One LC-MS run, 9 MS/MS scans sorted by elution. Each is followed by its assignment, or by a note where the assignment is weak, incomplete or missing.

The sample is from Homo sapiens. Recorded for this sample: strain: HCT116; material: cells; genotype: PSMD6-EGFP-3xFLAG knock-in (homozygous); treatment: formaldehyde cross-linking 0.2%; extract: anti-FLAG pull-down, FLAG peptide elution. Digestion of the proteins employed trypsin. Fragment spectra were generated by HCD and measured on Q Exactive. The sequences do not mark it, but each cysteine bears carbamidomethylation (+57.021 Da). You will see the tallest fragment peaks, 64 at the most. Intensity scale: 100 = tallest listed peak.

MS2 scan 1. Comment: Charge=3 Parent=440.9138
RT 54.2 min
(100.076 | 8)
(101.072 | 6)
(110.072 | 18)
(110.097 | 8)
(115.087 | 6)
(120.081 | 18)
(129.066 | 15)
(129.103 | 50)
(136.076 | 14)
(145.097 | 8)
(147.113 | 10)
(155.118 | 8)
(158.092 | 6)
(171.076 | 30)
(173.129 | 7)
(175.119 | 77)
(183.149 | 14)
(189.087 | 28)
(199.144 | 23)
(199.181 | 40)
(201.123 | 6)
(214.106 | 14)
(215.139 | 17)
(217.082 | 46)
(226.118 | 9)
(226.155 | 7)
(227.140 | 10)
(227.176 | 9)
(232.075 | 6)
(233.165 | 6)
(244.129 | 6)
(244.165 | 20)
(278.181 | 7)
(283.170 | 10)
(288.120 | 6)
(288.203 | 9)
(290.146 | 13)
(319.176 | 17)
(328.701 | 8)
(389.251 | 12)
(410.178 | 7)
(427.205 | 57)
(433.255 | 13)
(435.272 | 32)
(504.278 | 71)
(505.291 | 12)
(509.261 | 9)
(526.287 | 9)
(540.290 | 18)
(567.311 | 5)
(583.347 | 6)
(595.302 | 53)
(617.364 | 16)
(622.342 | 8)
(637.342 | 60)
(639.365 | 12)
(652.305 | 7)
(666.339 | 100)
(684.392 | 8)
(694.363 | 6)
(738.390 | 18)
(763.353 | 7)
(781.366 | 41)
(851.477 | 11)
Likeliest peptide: (+26)-VTDKLTPIHDR
Certainty: 0.80
Alternatives: anything else (confidence 0.20)
Neutral mass: 1319.720 Da
Peak assignments: immonium H (110.072), y1-17 (158.092), y1 (175.119), a2 (199.144), y3^2 (214.106), b2 (227.140), b5-18^2 (283.170), y2 (290.146), y5^2 (319.176), y3-17 (410.178), y3 (427.205), y4 (540.290), b5 (583.347), y5 (637.342), b6 (684.392), y6 (738.390), y7 (851.477)

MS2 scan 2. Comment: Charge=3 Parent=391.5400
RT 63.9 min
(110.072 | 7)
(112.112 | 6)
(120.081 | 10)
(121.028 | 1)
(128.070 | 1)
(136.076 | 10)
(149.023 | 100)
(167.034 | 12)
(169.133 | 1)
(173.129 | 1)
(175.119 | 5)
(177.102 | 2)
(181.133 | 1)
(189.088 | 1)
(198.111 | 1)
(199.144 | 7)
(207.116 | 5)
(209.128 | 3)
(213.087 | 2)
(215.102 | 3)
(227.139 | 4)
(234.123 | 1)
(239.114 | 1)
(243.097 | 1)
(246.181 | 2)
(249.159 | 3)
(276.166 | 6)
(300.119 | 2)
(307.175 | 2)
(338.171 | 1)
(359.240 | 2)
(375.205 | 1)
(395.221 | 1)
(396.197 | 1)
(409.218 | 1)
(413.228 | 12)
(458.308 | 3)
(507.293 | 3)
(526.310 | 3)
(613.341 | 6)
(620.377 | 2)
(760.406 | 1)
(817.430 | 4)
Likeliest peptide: (+26)-LSEGFSIHTR
Certainty: 0.85
Alternatives: anything else (confidence 0.15)
Mass error: -0.3 ppm | Bonds covered: 8 of 9 | Neutral mass: 1171.598 Da
Peak assignments: immonium H (110.072), a1 (112.112), immonium F (120.081), y1 (175.119), y3-18^2 (198.111), a2 (199.144), y3^2 (207.116), b2-18 (209.128), b2 (227.139), y2 (276.166), y5^2 (307.175), b3-18 (338.171), y3-17 (396.197), y7^2 (409.218), y3 (413.228), y4 (526.310), y5 (613.341), y6 (760.406), y7 (817.430)

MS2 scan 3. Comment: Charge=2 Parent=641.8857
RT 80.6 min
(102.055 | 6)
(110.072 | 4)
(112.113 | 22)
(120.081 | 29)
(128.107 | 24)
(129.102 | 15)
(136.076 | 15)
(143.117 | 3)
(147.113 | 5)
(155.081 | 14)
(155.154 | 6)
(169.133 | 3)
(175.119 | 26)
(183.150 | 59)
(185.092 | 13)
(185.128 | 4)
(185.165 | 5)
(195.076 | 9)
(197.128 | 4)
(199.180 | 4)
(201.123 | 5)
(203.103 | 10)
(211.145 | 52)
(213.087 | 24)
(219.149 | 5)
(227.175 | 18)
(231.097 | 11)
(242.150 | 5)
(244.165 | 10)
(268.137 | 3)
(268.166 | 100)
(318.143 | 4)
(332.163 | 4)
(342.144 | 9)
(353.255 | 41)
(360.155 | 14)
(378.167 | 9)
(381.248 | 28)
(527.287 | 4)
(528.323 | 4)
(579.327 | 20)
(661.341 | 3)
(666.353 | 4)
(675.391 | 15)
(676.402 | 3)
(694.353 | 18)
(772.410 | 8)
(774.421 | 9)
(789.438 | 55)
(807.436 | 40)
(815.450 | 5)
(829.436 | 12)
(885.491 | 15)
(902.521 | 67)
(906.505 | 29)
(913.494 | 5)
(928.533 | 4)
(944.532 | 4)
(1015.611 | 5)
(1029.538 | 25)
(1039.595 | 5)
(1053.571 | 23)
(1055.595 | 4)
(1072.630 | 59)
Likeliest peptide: (+26)-LAGIINFQRPK
Certainty: 0.75
Alternatives: anything else (confidence 0.25)
Neutral mass: 1281.757 Da
Peak assignments: a1 (112.113), immonium F (120.081), y1-18 (129.102), y1 (147.113), a2 (183.150), internal-II-28 (199.180), b2 (211.145), internal-II (227.175), internal-AGI (242.150), y2 (244.165), b3 (268.166), a4 (353.255), b4 (381.248), y4 (528.323), y5 (675.391), y6-17 (772.410), y6 (789.438), y7-17 (885.491), y7 (902.521), y8 (1015.611), b9 (1039.595), y9-17 (1055.595), y9 (1072.630)

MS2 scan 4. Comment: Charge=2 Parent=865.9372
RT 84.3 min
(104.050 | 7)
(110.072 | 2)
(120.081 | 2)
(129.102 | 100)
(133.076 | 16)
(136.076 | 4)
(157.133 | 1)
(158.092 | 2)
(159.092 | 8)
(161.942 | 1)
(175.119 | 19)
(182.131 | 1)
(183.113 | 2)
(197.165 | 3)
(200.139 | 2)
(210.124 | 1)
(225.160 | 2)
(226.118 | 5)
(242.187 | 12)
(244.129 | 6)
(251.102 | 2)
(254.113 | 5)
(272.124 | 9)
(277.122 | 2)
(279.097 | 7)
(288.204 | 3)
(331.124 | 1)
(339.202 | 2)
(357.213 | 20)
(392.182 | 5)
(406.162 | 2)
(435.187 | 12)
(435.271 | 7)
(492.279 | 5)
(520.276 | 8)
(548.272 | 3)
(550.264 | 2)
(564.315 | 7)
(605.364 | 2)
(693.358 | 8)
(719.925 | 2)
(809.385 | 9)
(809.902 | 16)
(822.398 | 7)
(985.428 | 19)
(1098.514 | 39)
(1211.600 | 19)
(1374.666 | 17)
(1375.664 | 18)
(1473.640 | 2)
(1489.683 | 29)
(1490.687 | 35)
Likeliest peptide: IKDYLLM(diox)EEEFIR
Certainty: 0.90
Mass error: +0.1 ppm | Bonds covered: 11 of 12 | Neutral mass: 1729.860 Da
Peak assignments: immonium F (120.081), immonium Y (136.076), y1-17 (158.092), y1 (175.119), b2-17 (225.160), b2 (242.187), internal-KD (244.129), internal-DY-28 (251.102), internal-LM(diox) (277.122), internal-DY (279.097), y2 (288.204), b3-18 (339.202), b3 (357.213), internal-DYL (392.182), internal-LM(diox)E (406.162), y3 (435.271), a4 (492.279), b4 (520.276), y4 (564.315), y5 (693.358), y6 (822.398), y7 (985.428), y8 (1098.514), y9 (1211.600), y10 (1374.666), y10+i (1375.664), y11 (1489.683), y11+i (1490.687)

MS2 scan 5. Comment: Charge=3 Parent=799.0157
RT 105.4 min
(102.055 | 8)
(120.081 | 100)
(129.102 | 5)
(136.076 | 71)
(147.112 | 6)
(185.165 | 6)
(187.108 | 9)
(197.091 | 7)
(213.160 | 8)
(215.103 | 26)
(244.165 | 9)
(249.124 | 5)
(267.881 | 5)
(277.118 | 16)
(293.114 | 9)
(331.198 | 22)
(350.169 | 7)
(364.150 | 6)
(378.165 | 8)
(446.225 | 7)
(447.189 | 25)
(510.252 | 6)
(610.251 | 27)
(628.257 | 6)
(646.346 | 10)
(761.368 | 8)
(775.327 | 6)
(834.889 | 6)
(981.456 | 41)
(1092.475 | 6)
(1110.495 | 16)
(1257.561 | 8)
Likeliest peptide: (ac)-TAYSYFYEAFEGYDSIDSPK
Certainty: 0.85
Alternatives: anything else (confidence 0.15)
Mass error: +1.5 ppm | Bonds covered: 13 of 19 | Neutral mass: 2394.025 Da
Peak assignments: immonium E (102.055), immonium F (120.081), y1-18 (129.102), immonium Y (136.076), y1 (147.112), a2 (187.108), b2-18 (197.091), b2 (215.103), y2 (244.165), internal-FE-28 (249.124), internal-FE (277.118), internal-YE (293.114), y3 (331.198), a3 (350.169), internal-YEA (364.150), b3 (378.165), y4 (446.225), b4-18 (447.189), b5-18 (610.251), b5 (628.257), y6 (646.346), y7 (761.368), b6 (775.327), y9 (981.456), y10-18 (1092.475), y10 (1110.495), y11 (1257.561)

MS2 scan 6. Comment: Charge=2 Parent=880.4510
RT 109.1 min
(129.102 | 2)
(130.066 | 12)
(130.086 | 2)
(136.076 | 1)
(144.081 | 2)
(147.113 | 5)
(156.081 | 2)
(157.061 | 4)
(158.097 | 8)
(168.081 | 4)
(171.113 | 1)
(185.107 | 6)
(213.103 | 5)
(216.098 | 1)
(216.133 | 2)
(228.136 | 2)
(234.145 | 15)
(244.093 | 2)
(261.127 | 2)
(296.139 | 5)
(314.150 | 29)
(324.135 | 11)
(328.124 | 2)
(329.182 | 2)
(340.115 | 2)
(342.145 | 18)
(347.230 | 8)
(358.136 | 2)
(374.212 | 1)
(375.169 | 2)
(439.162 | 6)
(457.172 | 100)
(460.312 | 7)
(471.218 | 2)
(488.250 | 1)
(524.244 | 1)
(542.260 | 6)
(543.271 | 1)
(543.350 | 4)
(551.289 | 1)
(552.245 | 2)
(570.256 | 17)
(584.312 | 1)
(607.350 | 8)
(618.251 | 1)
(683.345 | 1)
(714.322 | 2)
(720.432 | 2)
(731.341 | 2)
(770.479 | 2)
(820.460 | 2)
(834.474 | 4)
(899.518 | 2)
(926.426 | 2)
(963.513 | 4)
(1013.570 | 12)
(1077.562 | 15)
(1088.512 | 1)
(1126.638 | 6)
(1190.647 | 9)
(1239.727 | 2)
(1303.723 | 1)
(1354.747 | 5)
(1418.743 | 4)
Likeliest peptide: (+26)-EWDLLNENIM(ox)LLSK
Certainty: 0.85
Alternatives: anything else (confidence 0.15)
Mass error: +0.7 ppm | Bonds covered: 12 of 13 | Neutral mass: 1758.887 Da
Peak assignments: y1-18 (129.102), y1-17 (130.086), y1 (147.113), internal-NE-28 (216.098), y2-18 (216.133), internal-LN (228.136), y2 (234.145), internal-NE (244.093), internal-IM(ox) (261.127), a2 (314.150), b2-18 (324.135), b2 (342.145), y3 (347.230), internal-NEN (358.136), internal-IM(ox)L (374.212), internal-NIM(ox) (375.169), b3-18 (439.162), b3 (457.172), y4 (460.312), internal-LNEN (471.218), internal-NIM(ox)L (488.250), a4 (542.260), y5-64 (543.350), b4-18 (552.245), b4 (570.256), y5 (607.350), b5 (683.345), y6 (720.432), y7-64 (770.479), y7 (834.474), y8-64 (899.518), b7 (926.426), y8 (963.513), y9 (1077.562), y10 (1190.647), y11-64 (1239.727), y11 (1303.723), y12 (1418.743)

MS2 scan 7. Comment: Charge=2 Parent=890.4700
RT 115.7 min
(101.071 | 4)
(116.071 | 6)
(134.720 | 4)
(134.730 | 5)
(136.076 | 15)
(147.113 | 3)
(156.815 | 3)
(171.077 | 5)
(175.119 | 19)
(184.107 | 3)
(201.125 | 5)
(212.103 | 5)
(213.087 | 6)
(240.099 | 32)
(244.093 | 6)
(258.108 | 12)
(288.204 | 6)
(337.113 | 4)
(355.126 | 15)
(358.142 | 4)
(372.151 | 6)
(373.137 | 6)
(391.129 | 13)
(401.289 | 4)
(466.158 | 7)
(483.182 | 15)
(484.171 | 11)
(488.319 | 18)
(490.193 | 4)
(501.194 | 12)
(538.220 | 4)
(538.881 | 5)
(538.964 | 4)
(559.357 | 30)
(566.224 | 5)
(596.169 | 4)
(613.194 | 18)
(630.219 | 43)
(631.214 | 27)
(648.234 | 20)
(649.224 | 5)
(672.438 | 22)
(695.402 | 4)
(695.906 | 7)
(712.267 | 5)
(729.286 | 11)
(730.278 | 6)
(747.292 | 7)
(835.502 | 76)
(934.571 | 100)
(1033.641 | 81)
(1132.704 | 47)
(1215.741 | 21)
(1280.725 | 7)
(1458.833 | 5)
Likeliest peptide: (ac)-TNDQM(ox)VVVYLASLIR
Certainty: 0.55
Alternatives: anything else (confidence 0.45)
Neutral mass: 1778.925 Da
Peak assignments: immonium Q (101.071), a1 (116.071), immonium Y (136.076), y1 (175.119), internal-SL (201.125), b2-18 (240.099), internal-DQ (244.093), b2 (258.108), y2 (288.204), b3-18 (355.126), b3 (373.137), internal-DQM(ox) (391.129), y3 (401.289), b4-18 (483.182), b4-17 (484.171), y4 (488.319), internal-DQM(ox)V (490.193), b4 (501.194), y5 (559.357), b5-18 (630.219), b5 (648.234), y6 (672.438), y12-18^2 (695.402), y12-18^2+i (695.906), b6-18 (729.286), b6-17 (730.278), b6 (747.292), y7 (835.502), y8 (934.571), y9 (1033.641), y10 (1132.704), y11-64 (1215.741), y13-64 (1458.833)

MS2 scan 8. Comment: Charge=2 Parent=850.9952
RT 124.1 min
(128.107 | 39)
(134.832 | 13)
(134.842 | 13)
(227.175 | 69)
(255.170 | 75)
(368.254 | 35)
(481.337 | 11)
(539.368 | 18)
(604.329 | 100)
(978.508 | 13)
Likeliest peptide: (ac)-LVLLELNFLPTTGTK
Certainty: 0.40
Alternatives: anything else (confidence 0.60)
Neutral mass: 1699.976 Da
Peak assignments: a1 (128.107), a2 (227.175), b2 (255.170), b3 (368.254), b4 (481.337), y6 (604.329)

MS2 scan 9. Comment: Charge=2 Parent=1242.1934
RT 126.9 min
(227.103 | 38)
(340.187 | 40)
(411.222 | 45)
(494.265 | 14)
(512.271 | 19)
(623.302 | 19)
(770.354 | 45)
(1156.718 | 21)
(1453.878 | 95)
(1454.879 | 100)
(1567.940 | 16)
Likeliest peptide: (+26)-AELATEEFLPVTPILEGFVILR
Certainty: 0.40
Alternatives: anything else (confidence 0.60)
Neutral mass: 2482.372 Da
Peak assignments: b2 (227.103), b3 (340.187), b4 (411.222), b5-18 (494.265), b5 (512.271), b6-18 (623.302), b7 (770.354), y10 (1156.718), y13 (1453.878), y13+i (1454.879)